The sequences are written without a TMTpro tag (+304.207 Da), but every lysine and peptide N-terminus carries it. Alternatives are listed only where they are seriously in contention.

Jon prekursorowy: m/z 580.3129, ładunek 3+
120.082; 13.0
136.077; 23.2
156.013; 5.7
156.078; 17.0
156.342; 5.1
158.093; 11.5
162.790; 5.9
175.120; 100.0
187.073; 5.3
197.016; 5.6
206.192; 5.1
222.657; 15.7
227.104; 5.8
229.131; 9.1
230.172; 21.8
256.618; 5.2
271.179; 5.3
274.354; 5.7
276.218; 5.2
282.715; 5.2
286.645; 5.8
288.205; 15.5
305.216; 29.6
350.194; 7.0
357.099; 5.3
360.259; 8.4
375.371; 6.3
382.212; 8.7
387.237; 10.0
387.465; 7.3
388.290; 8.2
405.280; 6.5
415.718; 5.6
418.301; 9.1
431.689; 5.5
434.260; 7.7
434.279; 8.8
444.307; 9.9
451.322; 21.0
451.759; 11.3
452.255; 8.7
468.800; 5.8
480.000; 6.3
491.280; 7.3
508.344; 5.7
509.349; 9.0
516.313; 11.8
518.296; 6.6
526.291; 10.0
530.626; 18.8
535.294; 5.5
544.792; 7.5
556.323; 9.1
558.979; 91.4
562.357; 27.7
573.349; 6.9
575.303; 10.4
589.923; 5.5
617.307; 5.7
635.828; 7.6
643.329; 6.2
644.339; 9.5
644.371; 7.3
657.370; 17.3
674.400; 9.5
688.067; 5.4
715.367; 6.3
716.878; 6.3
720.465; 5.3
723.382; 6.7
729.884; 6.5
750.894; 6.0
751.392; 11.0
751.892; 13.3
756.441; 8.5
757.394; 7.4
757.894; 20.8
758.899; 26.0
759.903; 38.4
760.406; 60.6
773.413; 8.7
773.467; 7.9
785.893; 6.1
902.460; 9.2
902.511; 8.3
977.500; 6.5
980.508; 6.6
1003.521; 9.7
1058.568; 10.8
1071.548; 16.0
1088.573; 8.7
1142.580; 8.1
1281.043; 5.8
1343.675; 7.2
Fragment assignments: [(158.093, "y1-NH3"), (175.120, "y1"), (222.657, "y3 2+"), (305.216, "whole tag"), (387.237, "y6 2+"), (444.307, "y3"), (451.759, "y7 2+"), (452.255, "b1"), (516.313, "b2-CH4SO"), (544.792, "y9 2+"), (556.323, "y4-NH3"), (558.979, "p-CH4SO 3+"), (573.349, "y4"), (635.828, "y11-NH3 2+"), (644.339, "y11 2+"), (644.371, "b4-CH4SO"), (657.370, "y5-NH3"), (674.400, "y5"), (756.441, "y6-NH3"), (773.413, "b5-CH4SO"), (773.467, "y6"), (902.460, "b6-CH4SO"), (902.511, "y7"), (1071.548, "y9-NH3"), (1088.573, "y9"), (1142.580, "y10-NH3")]
First choice: M[+15.9949]QAGEEVTELRR
Estimated confidence: 0.99
Modified residues: oxidation on M1
Precursor error: +9.4 ppm
Bond coverage: 8 of 11
Source protein: RNA-binding protein 26 (Rbm26, Q6NZN0)
Precursor neutral mass: 1737.917 Da
Order not fixed by the main ion series: Q2-A3, G4-E5, L10-R11

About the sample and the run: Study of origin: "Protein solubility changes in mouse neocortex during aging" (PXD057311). The sample under study is from Mus musculus. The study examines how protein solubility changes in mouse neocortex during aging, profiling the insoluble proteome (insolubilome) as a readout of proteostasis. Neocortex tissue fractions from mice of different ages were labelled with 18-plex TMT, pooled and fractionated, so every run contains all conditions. Conditions of this sample: run type: fraction series; material: neocortex; fraction: basic pH fraction 42. Proteins were subjected to digestion with trypsin. Which instrument and fragmentation? Orbitrap Exploris 480 and HCD.